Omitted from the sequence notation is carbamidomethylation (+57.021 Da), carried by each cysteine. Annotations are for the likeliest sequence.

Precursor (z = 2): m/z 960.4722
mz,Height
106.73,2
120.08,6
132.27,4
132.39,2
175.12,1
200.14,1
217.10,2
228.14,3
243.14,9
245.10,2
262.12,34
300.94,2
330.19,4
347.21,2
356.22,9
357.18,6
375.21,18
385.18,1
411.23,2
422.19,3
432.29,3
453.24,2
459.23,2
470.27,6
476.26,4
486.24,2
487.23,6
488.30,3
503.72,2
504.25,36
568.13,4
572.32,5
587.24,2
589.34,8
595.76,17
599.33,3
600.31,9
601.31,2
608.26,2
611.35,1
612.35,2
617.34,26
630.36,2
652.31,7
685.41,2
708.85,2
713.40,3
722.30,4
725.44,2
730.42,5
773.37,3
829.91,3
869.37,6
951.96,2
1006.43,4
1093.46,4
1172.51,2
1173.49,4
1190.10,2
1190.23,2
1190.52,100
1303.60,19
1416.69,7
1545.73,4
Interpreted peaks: y1 at 175.12; y3 at 422.19; y5 at 608.26; y6 at 722.30; y7 at 869.37; y8 at 1006.43; y8++ at 503.72; y9 at 1093.46; y10 at 1190.52; y10++ at 595.76; y11 at 1303.60; y11++ at 652.31; y12 at 1416.69; y12++ at 708.85; y13 at 1545.73; y13++ at 773.37; y14++ at 829.91; b2 at 262.12; b3 at 375.21; b4 at 504.25; b5 at 617.34; b6 at 730.42; y10-H2O at 1172.51; y10-NH3 at 1173.49; y10-NH3++ at 587.24; b2-NH3 at 245.10; b4-H2O at 486.24; b4-NH3 at 487.23; b5-H2O at 599.33; b5-NH3 at 600.31; b6-NH3 at 713.40; a3 at 347.21; a4 at 476.26; a5 at 589.34; parent-NH3++ at 951.96; internal NI-CO at 200.14; internal NI at 228.14; internal IE at 243.14; internal IEI at 356.22; internal NIE at 357.18; internal NIEI at 470.27; imm F at 120.08
Peptide: FNIEIIPSHFNGECSR
ID confidence: confident
Modified residues: only the fixed ones; Theoretical neutral mass: 1918.8996 Da; Precursor mass error: +15.8 ppm; Bonds covered: 12 of 15; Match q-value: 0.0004; Precursor neutral mass: 1918.930 Da; Order not shown by the fragments: F1-N2, G12-E13, C14-S15

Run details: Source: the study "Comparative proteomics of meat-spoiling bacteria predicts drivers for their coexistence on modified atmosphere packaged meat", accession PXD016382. Recorded for this sample: material: bacterial cells; medium: meat simulation medium; time: exponential growth phase. For digestion, trypsin was used. Instrument = Q Exactive HF-X; fragmentation = HCD.